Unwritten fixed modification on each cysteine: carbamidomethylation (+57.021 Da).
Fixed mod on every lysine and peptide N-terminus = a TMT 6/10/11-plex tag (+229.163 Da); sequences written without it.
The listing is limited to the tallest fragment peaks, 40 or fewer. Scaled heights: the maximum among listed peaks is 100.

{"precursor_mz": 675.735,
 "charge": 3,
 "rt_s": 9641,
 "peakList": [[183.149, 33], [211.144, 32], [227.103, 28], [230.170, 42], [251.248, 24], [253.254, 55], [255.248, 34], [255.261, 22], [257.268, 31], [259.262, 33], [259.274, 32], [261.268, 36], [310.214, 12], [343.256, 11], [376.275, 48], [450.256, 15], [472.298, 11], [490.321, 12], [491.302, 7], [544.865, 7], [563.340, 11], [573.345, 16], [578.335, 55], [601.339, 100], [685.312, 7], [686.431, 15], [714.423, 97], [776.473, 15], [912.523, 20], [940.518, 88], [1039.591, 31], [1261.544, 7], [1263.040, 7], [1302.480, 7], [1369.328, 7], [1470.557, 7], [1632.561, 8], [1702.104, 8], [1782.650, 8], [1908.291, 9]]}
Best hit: IEEIPEVPLVVSDK
Certainty: confident, 99%
Lower-ranked matches: none close
Theoretical neutral mass: 2024.1811 Da | Share of listed intensity explained: 63% | Bonds covered: 10 of 13 | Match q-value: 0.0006 | Order taken from the database: P5-E6, P8-L9
Fragment assignments:
376.275,y1
491.302,y2
578.335,y3
776.473,y5
343.256,b1
472.298,b2
601.339,b3
714.423,b4
940.518,b6
1039.591,b7
573.345,a3
686.431,a4
912.523,a6
183.149,int IP-CO
211.144,int IP
227.103,int PE
310.214,int VPL
230.170,whole tag

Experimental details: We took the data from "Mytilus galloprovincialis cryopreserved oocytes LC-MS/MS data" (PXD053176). Biological source: Mytilus galloprovincialis. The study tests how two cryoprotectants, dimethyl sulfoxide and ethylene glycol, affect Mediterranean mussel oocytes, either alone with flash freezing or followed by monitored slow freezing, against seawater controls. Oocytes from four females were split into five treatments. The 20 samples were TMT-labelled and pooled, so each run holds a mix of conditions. Experimental condition: material: oocytes; multiplexed conditions: seawater control, DMSO 1.5 M, ethylene glycol 1.5 M, each cryoprotectant with flash freezing or monitored slow freezing; fraction: 4. Protein digestion was performed with trypsin. Instrument | LTQ Orbitrap Elite.